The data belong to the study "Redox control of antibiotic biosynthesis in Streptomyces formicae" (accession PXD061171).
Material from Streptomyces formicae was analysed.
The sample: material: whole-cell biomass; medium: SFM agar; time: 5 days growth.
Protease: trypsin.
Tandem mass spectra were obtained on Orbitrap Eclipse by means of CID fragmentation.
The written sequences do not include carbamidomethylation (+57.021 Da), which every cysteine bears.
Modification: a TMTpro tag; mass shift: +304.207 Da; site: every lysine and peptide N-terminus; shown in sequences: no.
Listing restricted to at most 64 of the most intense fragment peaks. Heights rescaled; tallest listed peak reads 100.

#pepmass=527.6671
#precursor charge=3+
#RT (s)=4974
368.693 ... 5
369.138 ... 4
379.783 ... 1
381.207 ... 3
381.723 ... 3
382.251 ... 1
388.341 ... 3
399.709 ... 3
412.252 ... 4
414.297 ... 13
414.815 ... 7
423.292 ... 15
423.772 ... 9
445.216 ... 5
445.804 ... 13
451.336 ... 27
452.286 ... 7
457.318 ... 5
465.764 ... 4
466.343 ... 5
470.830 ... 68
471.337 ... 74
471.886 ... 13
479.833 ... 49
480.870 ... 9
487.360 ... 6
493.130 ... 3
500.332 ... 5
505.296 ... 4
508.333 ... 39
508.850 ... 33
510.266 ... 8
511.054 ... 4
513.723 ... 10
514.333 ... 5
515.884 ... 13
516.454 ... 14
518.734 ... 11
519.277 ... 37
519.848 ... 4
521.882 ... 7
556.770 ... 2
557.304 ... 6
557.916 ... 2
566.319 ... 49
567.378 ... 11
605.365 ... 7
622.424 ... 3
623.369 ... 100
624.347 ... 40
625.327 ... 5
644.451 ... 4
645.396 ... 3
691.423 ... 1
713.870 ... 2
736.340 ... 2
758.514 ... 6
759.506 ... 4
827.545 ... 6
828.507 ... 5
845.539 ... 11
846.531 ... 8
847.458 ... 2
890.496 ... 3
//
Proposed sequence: ILLNSLGDK - 0.98
Mods: only the fixed ones; Elemental formula: C59[13C]14H127N13[15N]4O20; Theoretical neutral mass: 1579.9794 Da; Mass error: +0.0 ppm; Intensity explained: 22%; Backbone bonds with an ion: 5 of 8; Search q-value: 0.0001; Protein match: Histidine--tRNA ligase (hisS, A0A291Q3K6); Protein's organism: Streptomyces formicae; Observed mass: 1579.979 Da
Annotated peaks: 623.369 is y3, 451.336 is y1, 845.539 is b5, 846.531 is b5 isotope, 605.365 is y3-H2O, 827.545 is b5-H2O, 758.514 is b4, 828.507 is b5-NH3, 412.252 is y5++, 759.506 is b4 isotope, 644.451 is b3